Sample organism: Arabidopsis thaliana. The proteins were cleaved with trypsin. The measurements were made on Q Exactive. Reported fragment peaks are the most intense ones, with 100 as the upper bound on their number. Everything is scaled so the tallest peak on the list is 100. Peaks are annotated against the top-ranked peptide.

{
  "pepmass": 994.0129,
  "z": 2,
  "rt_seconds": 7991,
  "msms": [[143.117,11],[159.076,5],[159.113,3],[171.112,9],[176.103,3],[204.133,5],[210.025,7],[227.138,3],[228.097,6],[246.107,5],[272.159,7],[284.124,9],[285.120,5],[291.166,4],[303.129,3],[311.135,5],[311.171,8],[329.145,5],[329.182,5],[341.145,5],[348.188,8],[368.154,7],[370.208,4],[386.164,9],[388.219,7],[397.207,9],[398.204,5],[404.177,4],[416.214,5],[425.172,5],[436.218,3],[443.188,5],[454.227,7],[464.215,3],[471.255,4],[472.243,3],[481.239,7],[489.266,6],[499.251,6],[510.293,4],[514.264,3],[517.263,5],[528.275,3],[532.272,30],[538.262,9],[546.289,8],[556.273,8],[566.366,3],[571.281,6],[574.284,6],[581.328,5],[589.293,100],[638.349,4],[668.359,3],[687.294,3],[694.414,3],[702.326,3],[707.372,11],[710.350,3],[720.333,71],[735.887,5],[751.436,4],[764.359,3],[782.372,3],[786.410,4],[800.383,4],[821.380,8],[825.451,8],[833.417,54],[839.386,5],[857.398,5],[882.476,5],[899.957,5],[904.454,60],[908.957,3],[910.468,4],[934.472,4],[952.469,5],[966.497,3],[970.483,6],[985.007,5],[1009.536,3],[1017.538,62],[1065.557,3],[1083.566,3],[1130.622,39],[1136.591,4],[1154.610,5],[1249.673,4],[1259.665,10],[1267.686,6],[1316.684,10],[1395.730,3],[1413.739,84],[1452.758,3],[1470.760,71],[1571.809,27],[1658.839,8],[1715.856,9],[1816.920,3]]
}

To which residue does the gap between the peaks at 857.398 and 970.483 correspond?
Observed 113.085, residue mass 113.084, matched to leucine or isoleucine (L/I).

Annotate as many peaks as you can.
204.133: y2 +GK
291.166: y3 +S
348.188: y4 +G
532.272: y6 +PS
589.293: y7 +G
720.333: y8 +M
833.417: y9 +L
904.454: y10 +A
1017.538: y11 +L
1130.622: y12 +I
1259.665: y13 +E
1316.684: y14 +G
1413.739: y15 +P
707.372: y15^2
1470.760: y16 +G
735.887: y16^2
1571.809: y17 +T
786.410: y17^2
1658.839: y18 +S
1715.856: y19 +G
1816.920: y20 +T
908.957: y20^2
171.112: b2 +GI
272.159: b3 +T
329.182: b4 +G
416.214: b5 +S
517.263: b6 +T
574.284: b7 +G
857.398: b10 +PGE
970.483: b11 +I
1083.566: b12 +L
1154.610: b13 +A
1267.686: b14 +L
514.264: y6-H2O
571.281: y7-H2O
702.326: y8-H2O
1395.730: y15-H2O
1452.758: y16-H2O
899.957: y20-H2O^2
311.171: b4-H2O
398.204: b5-H2O
499.251: b6-H2O
556.273: b7-H2O
710.350: b9-H2O
839.386: b10-H2O
952.469: b11-H2O
1065.557: b12-H2O
1136.591: b13-H2O
1249.673: b14-H2O
143.117: a2
388.219: a5
489.266: a6
546.289: a7
985.007: p-H2O^2
159.076: int TG
228.097: int TGS-H2O
246.107: int TGS
284.124: int PGE
303.129: int GSTG
329.145: int PSGS
341.145: int GPGE
386.164: int PSGSG
397.207: int PGEI
510.293: int PGEIL
581.328: int PGEILA

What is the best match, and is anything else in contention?
GITGSTGPGEILALMGPSGSGK 99%

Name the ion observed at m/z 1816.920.
m/z 1816.920 is assigned as y20, that is, the last 20 residues (TGSTGPGEILALMGPSGSGK), charge 1+.

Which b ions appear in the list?
b2, b3, b4, b5, b6, b7, b10, b11, b12, b13 and b14.

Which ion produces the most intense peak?
At m/z 589.293 the ion is y7, which denotes the last 7 residues (GPSGSGK), charge 1+.

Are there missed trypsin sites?
No missed sites.